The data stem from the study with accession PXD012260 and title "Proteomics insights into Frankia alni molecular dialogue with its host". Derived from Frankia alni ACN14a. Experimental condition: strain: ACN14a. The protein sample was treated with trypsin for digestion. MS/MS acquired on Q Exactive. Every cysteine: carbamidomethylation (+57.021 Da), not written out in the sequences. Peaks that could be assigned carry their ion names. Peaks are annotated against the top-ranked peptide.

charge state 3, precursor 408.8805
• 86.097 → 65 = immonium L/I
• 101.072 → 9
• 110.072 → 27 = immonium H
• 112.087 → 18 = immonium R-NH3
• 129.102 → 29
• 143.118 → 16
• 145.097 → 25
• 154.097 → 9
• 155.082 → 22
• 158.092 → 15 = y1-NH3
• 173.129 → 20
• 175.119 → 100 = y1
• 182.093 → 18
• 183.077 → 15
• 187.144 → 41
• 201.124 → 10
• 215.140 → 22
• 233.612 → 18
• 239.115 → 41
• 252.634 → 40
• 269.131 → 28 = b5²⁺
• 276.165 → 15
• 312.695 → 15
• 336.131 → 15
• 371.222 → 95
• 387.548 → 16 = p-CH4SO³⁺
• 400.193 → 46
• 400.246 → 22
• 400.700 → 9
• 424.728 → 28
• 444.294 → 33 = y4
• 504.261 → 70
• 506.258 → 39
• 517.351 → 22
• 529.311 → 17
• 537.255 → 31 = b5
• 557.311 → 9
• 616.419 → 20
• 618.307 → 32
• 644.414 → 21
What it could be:
1. AHRGDPM(ox)GVLR (prob. 90%)
Modifications: oxidation on M7
Explained intensity: 29%
Bond coverage: 3 of 10
Species: Frankia alni
Neutral mass: 1223.620 Da
Stretches of unproven order: A1-D5, P6-M7, G8-L10